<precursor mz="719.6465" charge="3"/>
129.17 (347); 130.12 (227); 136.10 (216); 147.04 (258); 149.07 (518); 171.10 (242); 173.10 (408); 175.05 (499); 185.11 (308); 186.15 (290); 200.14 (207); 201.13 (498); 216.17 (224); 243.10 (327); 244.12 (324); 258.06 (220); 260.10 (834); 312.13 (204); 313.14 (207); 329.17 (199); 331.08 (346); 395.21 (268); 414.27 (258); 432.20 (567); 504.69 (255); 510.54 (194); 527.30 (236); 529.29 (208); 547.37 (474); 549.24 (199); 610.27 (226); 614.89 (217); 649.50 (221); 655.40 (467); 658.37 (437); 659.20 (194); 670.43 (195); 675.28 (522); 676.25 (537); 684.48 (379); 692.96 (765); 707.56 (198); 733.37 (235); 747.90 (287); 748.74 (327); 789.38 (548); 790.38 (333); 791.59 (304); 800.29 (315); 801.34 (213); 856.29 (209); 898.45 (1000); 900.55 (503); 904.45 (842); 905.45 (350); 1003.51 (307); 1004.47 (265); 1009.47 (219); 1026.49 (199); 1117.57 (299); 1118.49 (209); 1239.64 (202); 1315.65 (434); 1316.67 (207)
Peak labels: 175.05 [y1], 260.10 [b2], 313.14 [b3-H2O], 331.08 [b3], 395.21 [y6++], 414.27 [y3-H2O], 432.20 [y3], 547.37 [y4], 610.27 [y10++], 649.50 [y11-H2O++], 658.37 [y11++], 675.28 [b6], 676.25 [y5], 789.38 [y6], 790.38 [y6 M+1], 900.55 [y16-H3PO4++], 904.45 [y7], 905.45 [y7 M+1], 1003.51 [y8], 1117.57 [y9], 1118.49 [y9 M+1], 1315.65 [y11], 1316.67 [y11 M+1]
Peptide: MQAESQS[+79.9663]PTNVDLEDKER
How sure: 0.90
Not ruled out: MQAES[+79.9663]QSPTNVDLEDKER [0.10]
Modified residues: phosphorylation on S7
Monoisotopic mass: 2155.9093 Da
Error: +3.9 ppm
Bonds covered: 13 of 17

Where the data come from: Source species: Mus musculus. Experimental condition: material: endothelial cells. Mass spectrometer: Orbitrap Fusion Lumos. The fragment scans are low resolution (about ±0.5 m/z).